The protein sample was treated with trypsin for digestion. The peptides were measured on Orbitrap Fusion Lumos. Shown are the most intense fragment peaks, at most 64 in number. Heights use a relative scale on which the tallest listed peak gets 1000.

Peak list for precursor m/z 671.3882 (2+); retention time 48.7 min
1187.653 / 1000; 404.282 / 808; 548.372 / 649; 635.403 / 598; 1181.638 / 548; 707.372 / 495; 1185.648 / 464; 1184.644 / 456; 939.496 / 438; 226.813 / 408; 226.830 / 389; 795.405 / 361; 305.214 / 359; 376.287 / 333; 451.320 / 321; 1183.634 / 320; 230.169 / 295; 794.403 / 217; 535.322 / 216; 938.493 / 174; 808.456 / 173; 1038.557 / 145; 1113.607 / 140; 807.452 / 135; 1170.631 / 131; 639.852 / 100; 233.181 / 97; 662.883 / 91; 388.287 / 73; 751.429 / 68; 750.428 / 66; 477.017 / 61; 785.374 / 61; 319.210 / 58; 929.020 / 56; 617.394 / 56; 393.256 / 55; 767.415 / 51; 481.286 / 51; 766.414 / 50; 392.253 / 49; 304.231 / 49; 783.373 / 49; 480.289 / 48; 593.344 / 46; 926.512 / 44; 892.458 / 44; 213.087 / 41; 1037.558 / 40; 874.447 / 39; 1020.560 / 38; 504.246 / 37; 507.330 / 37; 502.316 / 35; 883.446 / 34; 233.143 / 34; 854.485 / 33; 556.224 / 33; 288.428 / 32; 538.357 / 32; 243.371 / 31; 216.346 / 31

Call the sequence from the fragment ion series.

At charge 2+, a precursor m/z of 671.3882 gives a neutral mass of 1340.762 Da.

Reading the y ions from the C-terminus, with water plus a proton (19.018) as the start:
y1 451.320: +432.302 = K(+304.21)
y2 548.372: +97.052 = P
y3 635.403: +87.031 = S
y4 750.428: +115.025 = D
y5 807.452: +57.024 = G
y6 938.493: +131.041 = M
From the last y ion to the whole peptide (MH+): 403.28 = V with the terminal +304.21

Starting from a proton (1.007), the b series reads from the N-terminus:
b1 404.282: +403.275 = V with the terminal +304.21
b2 535.322: +131.040 = M
b4 707.372: +172.050 = maybe D + G; order not shown
b5 794.403: +87.031 = S
The last b ion falls 529.36 short of MH+ minus water, which corresponds to maybe K(+304.21) + P; order not shown

The peptide comes out as [+304.2071]-VMGDSPK[+304.2071], calculated mass 1340.762 Da.

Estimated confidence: firm, 99%
Interpreted peaks: [(305.214, "intact tag"), (376.287, "a1"), (404.282, "b1"), (451.320, "y1"), (507.330, "a2"), (535.322, "b2"), (548.372, "y2"), (617.394, "y3-H2O"), (635.403, "y3"), (707.372, "b4"), (750.428, "y4"), (766.414, "a5"), (794.403, "b5"), (807.452, "y5"), (938.493, "y6")]